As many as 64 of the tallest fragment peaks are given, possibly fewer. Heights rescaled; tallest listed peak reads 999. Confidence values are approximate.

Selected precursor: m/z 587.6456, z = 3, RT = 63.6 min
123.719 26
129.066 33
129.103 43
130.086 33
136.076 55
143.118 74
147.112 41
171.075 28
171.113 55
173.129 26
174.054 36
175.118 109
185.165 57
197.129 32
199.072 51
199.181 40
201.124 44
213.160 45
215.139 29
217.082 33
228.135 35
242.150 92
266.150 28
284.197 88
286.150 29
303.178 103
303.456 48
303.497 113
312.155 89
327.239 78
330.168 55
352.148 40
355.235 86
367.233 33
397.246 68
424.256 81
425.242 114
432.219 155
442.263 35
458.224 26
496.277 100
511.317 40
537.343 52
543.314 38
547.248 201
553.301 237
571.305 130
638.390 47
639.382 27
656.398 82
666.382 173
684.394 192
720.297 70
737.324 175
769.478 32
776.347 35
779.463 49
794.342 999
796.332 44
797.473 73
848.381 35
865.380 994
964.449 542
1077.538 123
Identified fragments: 129.066: internal AG, 143.118: internal GI-CO, 171.113: internal GI, 173.129: internal SL-CO, 175.118: y(1), 185.165: internal IV-CO, 199.072: b(2)-H2O, 201.124: internal SL, 213.160: internal IV, 217.082: b(2), 228.135: internal VAG, 242.150: internal LAG, 284.197: internal GII, 286.150: y(2)-NH3, 303.178: y(2), 312.155: b(3)-H2O, 330.168: b(3), 355.235: internal LLAG, 425.242: b(4)-H2O, 432.219: y(3), 496.277: b(5)-H2O, 543.314: a(6), 547.248: y(4), 553.301: b(6)-H2O, 571.305: b(6), 656.398: a(7), 666.382: b(7)-H2O, 684.394: b(7), 720.297: y(5)-NH3, 737.324: y(5), 769.478: a(8), 779.463: b(8)-H2O, 794.342: y(6), 797.473: b(8), 865.380: y(7), 964.449: y(8), 1077.538: y(9)
Leading candidate: ESLLAGIIVAGW[Trp->Kynurenin]DEQR
Reliability: 90%
Theoretical neutral mass: 1759.9105 Da; Intensity explained: 82%; From protein: Proteasome subunit beta (Prosbeta1, Q95SA6); Observed mass: 1759.915 Da

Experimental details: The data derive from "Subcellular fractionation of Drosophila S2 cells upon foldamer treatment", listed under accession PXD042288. Biological source: Drosophila melanogaster. The study examines how synthetic foldamers that mimic double-stranded DNA affect the chromatin-bound proteome, with a focus on interference with the origin recognition complex. Drosophila cells were grown with 10 µM foldamer or without foldamer for 48 h, then separated into subcellular fractions for proteomic comparison. The sample: material: cultured cells; medium: Schneider's Drosophila medium; time: 48 h. The enzyme used for digestion was trypsin. Peptides were fragmented with HCD and the spectra were recorded on Q Exactive HF.